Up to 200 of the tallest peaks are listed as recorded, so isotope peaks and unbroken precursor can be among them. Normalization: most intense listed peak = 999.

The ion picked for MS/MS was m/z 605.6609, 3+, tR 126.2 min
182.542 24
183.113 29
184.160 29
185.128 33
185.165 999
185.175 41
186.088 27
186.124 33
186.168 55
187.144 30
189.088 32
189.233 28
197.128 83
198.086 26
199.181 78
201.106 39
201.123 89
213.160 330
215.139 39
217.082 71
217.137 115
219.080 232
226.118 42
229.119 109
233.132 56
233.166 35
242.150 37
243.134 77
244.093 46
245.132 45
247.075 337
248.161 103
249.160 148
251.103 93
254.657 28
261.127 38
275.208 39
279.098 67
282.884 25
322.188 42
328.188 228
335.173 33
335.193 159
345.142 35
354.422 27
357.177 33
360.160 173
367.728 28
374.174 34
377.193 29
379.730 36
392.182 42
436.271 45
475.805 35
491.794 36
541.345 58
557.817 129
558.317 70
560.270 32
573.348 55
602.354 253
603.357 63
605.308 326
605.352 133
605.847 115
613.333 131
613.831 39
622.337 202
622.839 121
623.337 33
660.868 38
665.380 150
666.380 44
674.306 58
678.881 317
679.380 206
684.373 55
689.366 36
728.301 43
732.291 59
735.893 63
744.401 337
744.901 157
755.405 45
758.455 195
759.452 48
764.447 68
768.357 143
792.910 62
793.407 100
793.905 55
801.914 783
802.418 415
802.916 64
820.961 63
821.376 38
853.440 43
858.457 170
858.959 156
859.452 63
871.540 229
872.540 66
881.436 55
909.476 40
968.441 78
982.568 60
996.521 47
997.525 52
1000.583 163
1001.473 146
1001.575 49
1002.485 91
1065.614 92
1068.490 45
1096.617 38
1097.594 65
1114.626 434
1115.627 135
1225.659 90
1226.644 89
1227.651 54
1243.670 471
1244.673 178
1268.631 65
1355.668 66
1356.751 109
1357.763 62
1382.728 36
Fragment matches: 248.161 y_2, 335.193 y_3, 602.354 y_6, 758.455 y_7, 379.730 y_7(2+), 871.540 y_8, 436.271 y_8(2+), 1000.583 y_9, 1114.626 y_10, 557.817 y_10(2+), 1243.670 y_11, 622.337 y_11(2+), 1356.751 y_12, 678.881 y_12(2+), 744.401 y_13(2+), 801.914 y_14(2+), 858.457 y_15(2+), 213.160 b_2, 328.188 b_3, 982.568 y_9-H2O, 491.794 y_9-H2O(2+), 1096.617 y_10-H2O, 1097.594 y_10-NH3, 1225.659 y_11-H2O, 1226.644 y_11-NH3, 613.333 y_11-H2O(2+), 735.893 y_13-NH3(2+), 792.910 y_14-H2O(2+), 793.407 y_14-NH3(2+), 185.165 a_2, 183.113 internal-IS-H2O, 189.088 internal-ST, 201.123 internal-IS, 215.139 internal-LE-CO, 217.137 internal-ML-CO, 219.080 internal-DM-CO, 229.119 internal-LD, 243.134 internal-LE, 244.093 internal-EN, 245.132 internal-ML, 247.075 internal-DM, 357.177 internal-LEN, 360.160 internal-LDM, 374.174 internal-MLE, 558.317 y_10(2+) iso1, 603.357 y_6 iso1, 613.831 y_11-H2O(2+) iso1, 622.839 y_11(2+) iso1, 623.337 y_11(2+) iso2, 679.380 y_12(2+) iso1, 744.901 y_13(2+) iso1, 759.452 y_7 iso1, 793.905 y_14-NH3(2+) iso1, 802.418 y_14(2+) iso1, 802.916 y_14(2+) iso2, 858.959 y_15(2+) iso1, 872.540 y_8 iso1, 1115.627 y_10 iso1, 1227.651 y_11-NH3 iso1, 1244.673 y_11 iso1, 1357.763 y_12 iso1
Rank 1: VLDMLENEIRPGISTK
Match confidence: confident
Formula: C78H135N21O26S
Mass error: +0.0 ppm
Intensity explained: 71%
Backbone bonds with an ion: 12 of 15
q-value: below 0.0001
From protein: Methionine aminopeptidase (map, Q8KAJ2)
Location: 23-38

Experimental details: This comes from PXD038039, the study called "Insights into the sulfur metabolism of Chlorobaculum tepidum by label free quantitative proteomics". The sample comes from Chlorobaculum tepidum TLS. The sample: material: whole cell lysate; time: 40 hours post incubation. enzyme=trypsin. How were the ions fragmented? By HCD.